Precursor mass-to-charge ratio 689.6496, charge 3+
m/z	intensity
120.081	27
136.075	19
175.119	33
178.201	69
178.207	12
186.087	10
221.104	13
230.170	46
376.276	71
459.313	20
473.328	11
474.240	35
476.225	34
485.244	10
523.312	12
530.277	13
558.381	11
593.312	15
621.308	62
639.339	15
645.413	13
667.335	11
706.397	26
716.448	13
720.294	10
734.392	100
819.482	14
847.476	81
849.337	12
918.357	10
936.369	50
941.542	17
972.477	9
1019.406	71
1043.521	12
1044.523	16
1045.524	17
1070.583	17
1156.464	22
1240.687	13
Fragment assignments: 175.119 y1 +R; 476.225 y3 +WD; 720.294 y5 +ED; 849.337 y6 +E; 936.369 y7 +S; 474.240 b2 +[TMT6plex]-DE; 621.308 b3 +F; 734.392 b4 +L; 847.476 b5 +L; 918.357 y7-H2O; 1019.406 y8-CH4SO; 1156.464 y9-CH4SO; 593.312 a3; 706.397 a4; 819.482 a5; 120.081 F immonium; 230.170 tag ion
Peptide matches:
* [TMT6plex]-DEFLLHM[Oxidation]SEEDWDR: near certain, 99%
PTMs: a TMT 6/10/11-plex tag on the N-terminus and oxidation on M7 | Chemical formula: C87[13C]4H132N21[15N]O31S | Monoisotopic mass: 2065.9254 Da | Matched intensity: 60% | Cleavages seen: 9 of 13 | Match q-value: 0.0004 | From protein: (3R)-3-hydroxyacyl-CoA dehydrogenase (Hsd17b8, P50171) | Position in protein: 107-120 | Neutral mass: 2065.927 Da | Residues whose order the peaks leave open: D1-E2, H6-M7, E10-D11, W12-D13

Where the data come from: The biological material was derived from Mus musculus. Sample conditions: run type: fraction series; material: liver; genotype: Hlcs floxed; time: 24 h fasted; tmt mix: eGFP-injected control and iCre-injected Hlcs liver knockout; fraction: 20. Cleaved with trypsin. The instrument was Orbitrap Fusion Lumos, and the fragmentation method was HCD.